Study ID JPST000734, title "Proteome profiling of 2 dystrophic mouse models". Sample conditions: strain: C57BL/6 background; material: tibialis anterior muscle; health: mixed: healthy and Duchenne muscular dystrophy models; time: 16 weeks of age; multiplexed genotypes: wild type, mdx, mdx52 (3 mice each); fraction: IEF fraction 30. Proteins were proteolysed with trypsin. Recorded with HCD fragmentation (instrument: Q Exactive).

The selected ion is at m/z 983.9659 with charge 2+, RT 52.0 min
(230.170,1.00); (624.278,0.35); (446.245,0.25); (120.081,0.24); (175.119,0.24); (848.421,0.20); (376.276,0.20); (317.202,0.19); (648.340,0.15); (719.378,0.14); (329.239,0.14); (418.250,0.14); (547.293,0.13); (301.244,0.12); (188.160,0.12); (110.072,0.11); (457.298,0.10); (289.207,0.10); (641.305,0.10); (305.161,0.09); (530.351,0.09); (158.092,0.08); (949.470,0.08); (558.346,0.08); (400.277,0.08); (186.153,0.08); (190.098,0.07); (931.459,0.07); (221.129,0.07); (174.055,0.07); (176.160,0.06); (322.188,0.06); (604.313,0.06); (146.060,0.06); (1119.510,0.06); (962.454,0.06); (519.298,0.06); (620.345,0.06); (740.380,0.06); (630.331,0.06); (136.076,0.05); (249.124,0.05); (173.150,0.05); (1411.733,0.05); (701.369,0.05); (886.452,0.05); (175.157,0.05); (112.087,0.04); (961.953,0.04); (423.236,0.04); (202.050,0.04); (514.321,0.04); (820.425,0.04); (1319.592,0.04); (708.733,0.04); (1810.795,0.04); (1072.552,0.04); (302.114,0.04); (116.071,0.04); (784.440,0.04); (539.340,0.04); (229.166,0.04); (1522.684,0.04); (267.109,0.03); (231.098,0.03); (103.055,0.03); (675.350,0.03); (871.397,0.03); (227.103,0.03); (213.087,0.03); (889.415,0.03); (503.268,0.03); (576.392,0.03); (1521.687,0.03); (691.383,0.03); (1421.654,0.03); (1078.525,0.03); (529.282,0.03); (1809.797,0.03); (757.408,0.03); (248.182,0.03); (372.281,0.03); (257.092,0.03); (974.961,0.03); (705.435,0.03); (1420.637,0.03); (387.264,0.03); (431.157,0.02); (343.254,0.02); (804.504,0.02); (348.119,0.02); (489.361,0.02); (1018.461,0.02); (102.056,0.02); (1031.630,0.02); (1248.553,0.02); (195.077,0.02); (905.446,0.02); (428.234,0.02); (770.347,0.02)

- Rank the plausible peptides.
  #1 (tmt)-SETTAETFTEW(diox)TFR - high, 90%

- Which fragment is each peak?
  whole tag	230.170
y4-NH3+	624.278
b2+	446.245
imm(F)	120.081
y1+	175.119
b6+	848.421
b1+	317.202
b4+	648.340
b5+	719.378
a2+	418.250
b3+	547.293
a1+	289.207
y4+	641.305
y2-NH3+	305.161
y1-NH3+	158.092
b7+	949.470
b7-H2O+	931.459
TF-CO internal	221.129
y2+	322.188
y8+	1119.510
a3+	519.298
a4+	620.345
b4-H2O+	630.331
TF internal	249.124
b5-H2O+	701.369
imm(R-NH3)	112.087
y3+	423.236
a6+	820.425
y10+	1319.592
y12+ M+1	1522.684
ET internal	231.098
y6+	871.397
ET-H2O internal	213.087
y12+	1521.687
a5+	691.383
b8-H2O+	1078.525
b3-H2O+	529.282
precursor-H2O++	974.961
y11+	1420.637
EW(diox) internal	348.119
y7+	1018.461
imm(E)	102.056
y9+	1248.553
b2-H2O+	428.234
y5+	770.347